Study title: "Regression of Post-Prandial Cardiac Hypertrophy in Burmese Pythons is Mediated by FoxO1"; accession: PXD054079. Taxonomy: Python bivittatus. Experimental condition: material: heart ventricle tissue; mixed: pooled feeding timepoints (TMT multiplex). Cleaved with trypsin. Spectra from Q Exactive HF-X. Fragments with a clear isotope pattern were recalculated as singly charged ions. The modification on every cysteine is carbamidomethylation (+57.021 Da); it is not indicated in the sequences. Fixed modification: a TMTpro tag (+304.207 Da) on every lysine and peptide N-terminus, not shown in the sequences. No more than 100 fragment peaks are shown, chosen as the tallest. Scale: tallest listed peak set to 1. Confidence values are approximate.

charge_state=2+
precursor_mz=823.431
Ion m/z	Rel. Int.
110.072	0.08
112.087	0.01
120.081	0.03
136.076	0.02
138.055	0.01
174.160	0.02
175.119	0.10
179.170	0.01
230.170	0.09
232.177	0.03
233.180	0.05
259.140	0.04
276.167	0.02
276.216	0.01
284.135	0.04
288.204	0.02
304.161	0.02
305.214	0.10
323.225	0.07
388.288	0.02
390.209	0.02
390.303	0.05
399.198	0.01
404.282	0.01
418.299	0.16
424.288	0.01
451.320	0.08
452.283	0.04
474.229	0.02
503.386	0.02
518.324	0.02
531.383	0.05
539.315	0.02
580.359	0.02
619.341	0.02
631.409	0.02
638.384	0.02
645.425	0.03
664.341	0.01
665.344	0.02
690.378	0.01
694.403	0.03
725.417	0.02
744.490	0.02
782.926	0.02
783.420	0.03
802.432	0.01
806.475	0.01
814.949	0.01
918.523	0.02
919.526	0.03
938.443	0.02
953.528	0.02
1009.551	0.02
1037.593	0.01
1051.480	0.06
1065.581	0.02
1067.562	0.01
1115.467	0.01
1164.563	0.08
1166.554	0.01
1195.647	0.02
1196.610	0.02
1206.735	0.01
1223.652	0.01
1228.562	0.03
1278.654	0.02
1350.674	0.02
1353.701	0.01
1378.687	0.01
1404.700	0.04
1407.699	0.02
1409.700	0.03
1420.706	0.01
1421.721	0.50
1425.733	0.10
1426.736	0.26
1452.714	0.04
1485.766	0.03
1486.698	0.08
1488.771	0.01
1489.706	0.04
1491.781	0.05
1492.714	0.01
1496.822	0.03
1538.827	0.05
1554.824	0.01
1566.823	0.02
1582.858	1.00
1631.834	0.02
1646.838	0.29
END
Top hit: LINSGEFTGM[Oxidation]TR (good)
Modified residues: oxidation on M10
Monoisotopic mass: 1644.8466 Da
Intensity explained: 18%
Taxon: Python bivittatus
Order not fixed by the main ion series: S4-E6, T8-G9
Labelled peaks: 175.119 y_1, 276.167 y_2, 1228.562 y_11, 418.299 b_1, 531.383 b_2, 645.425 b_3, 918.523 b_6, 1065.581 b_7, 1223.652 b_9, 259.140 y_2-17, 664.341 y_6-64, 1051.480 y_10-64, 1164.563 y_11-64, 390.303 a_1, 503.386 a_2, 1037.593 a_7, 112.087 Imm-R-17, 120.081 Imm-F, 305.214 cleaved tag